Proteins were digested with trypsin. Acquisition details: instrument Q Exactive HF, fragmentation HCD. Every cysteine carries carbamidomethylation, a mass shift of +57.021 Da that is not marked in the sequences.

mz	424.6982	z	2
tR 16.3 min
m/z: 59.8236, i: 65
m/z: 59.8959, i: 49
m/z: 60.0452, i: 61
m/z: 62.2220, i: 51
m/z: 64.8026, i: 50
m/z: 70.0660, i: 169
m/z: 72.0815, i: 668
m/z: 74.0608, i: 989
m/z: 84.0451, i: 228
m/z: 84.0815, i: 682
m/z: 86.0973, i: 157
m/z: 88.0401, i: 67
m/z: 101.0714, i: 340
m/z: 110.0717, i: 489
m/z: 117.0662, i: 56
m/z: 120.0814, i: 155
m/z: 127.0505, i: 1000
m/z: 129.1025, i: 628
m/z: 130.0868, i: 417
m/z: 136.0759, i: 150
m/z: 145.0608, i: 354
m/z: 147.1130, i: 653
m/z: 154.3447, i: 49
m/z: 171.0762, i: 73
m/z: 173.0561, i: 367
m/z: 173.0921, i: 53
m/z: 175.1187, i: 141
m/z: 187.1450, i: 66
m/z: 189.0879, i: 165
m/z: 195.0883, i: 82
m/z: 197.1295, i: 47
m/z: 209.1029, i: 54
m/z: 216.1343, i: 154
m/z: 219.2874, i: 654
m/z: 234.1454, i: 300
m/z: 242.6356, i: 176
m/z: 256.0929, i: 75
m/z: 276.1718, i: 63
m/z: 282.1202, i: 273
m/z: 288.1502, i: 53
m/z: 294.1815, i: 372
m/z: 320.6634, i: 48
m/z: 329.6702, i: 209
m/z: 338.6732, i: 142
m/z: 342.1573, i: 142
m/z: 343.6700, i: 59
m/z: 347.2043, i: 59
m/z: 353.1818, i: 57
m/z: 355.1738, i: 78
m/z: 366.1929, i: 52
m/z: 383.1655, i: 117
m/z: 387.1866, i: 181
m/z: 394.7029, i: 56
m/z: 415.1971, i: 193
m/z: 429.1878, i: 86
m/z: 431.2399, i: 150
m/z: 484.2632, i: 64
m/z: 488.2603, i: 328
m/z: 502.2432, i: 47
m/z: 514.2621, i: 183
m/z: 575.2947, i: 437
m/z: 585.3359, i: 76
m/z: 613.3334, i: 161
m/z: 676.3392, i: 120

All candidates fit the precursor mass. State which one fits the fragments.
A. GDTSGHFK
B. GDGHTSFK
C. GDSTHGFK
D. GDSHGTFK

A; GDTSGHFK. Ion matches (b and y): 9 for A, 5 for B, 6 for C and 5 for D.

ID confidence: 0.99
Identified fragments:
147.1130: y1
294.1815: y2
431.2399: y3
488.2603: y4
575.2947: y5
288.1502: y5 2+
676.3392: y6
338.6732: y6 2+
173.0561: b2
129.1025: y1-H2O
130.0868: y1-NH3
276.1718: y2-H2O
329.6702: y6-H2O 2+
387.1866: y7-H2O 2+
256.0929: b3-H2O
145.0608: a2
282.1202: int. SGH
342.1573: int. GHF
383.1655: int. TSGH
429.1878: int. SGHF
60.0452: Imm-S
74.0608: Imm-T
84.0815: Imm-K-NH3
88.0401: Imm-D
110.0717: Imm-H
120.0814: Imm-F